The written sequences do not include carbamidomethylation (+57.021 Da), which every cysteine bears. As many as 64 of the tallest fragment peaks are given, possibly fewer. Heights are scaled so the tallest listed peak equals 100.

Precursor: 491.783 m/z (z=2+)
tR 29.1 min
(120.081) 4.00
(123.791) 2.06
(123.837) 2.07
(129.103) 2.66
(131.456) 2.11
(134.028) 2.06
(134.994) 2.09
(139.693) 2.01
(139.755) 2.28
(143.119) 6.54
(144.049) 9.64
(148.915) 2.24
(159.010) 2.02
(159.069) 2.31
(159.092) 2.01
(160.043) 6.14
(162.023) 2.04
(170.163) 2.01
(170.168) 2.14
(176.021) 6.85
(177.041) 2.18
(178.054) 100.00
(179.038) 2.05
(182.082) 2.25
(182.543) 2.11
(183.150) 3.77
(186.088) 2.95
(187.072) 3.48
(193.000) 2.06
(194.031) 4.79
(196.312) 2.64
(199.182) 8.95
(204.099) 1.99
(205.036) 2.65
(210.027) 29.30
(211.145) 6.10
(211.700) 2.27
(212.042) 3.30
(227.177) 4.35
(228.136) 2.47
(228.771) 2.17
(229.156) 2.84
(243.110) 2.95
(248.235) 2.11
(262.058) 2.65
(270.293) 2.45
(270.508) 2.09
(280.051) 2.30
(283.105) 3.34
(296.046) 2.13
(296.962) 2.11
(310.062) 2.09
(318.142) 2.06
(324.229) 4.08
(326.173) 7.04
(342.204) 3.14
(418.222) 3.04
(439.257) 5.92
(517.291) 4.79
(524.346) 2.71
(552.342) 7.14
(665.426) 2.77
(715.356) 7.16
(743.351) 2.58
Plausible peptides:
#1 ILDPLLNQG - strong, 85%
Calculated mass: 981.5495 Da
Cleavages seen: 6 of 8
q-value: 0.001
Source protein: NADP-reducing hydrogenase subunit HndC (nuoF, Q1PW49)
Organism: Kuenenia stuttgartiensis
Measured neutral mass: 981.551 Da
Residues whose order the peaks leave open: Q8-G9
Explained peaks: y_2-H2O at 186.088; y_2-NH3 at 187.072; a_2 at 199.182; y_2 at 204.099; b_2 at 227.177; y_3 at 318.142; b_3 at 342.204; b_4 at 439.257; a_5 at 524.346; b_5 at 552.342; b_6 at 665.426

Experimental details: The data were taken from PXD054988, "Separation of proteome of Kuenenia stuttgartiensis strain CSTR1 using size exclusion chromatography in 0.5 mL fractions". Sample organism: Candidatus Kuenenia stuttgartensis. Experimental condition: run type: fraction series; strain: CSTR1; material: cell extract; extract: size exclusion fraction F17 (0.5 mL); fraction: F17. Protease: trypsin. MS instrument: Orbitrap Fusion | fragmentation: HCD.